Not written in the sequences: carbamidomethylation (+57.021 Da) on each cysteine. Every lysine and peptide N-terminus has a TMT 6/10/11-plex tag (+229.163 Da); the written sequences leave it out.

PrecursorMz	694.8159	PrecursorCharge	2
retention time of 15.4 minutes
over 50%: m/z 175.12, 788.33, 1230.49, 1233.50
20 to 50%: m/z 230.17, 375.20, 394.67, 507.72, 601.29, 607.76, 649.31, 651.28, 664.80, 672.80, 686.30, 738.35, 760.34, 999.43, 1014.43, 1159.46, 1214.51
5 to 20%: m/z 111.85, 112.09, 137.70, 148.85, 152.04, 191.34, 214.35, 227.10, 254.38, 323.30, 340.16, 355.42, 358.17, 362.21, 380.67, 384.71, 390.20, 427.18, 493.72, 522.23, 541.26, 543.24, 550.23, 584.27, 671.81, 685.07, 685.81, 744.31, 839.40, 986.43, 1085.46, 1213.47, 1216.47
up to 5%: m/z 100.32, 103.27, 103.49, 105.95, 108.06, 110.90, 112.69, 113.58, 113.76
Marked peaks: 175.12 (y1 +R) | 375.20 (y3 +AE) | 601.29 (y5 +PE) | 738.35 (y6 +H) | 839.40 (y7 +T) | 999.43 (y8 +C) | 390.20 (b1 +C) | 550.23 (b2 +C) | 651.28 (b3 +T) | 788.33 (b4 +H) | 394.67 (b4²⁺) | 1014.43 (b6 +PE) | 507.72 (b6²⁺) | 1085.46 (b7 +A) | 543.24 (b7²⁺) | 1214.51 (b8 +E) | 607.76 (b8²⁺) | 358.17 (y3-NH3) | 584.27 (y5-NH3) | 362.21 (a1) | 522.23 (a2) | 760.34 (a4) | 986.43 (a6) | 685.81 (parent-H2O²⁺) | 686.30 (parent-NH3²⁺) | 227.10 (internal PE) | 427.18 (internal PEAE) | 112.09 (imm R-NH3) | 230.17 (intact tag)
Matches: {"CCTHPEAER": "99%"}
Mods: only the fixed ones; Molecular formula: C52[13C]4H90N17[15N]O19S2; Precursor mass error: -0.2 ppm; Bond coverage: 7 of 8; Species: Felis catus; Residues whose order the peaks leave open: P5-E6

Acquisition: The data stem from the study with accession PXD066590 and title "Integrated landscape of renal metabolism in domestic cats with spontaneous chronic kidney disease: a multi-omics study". Organism(s): Felis catus. The sample: material: kidney cortex. The sample was digested using trypsin. Instrument for these spectra: Orbitrap Fusion Lumos.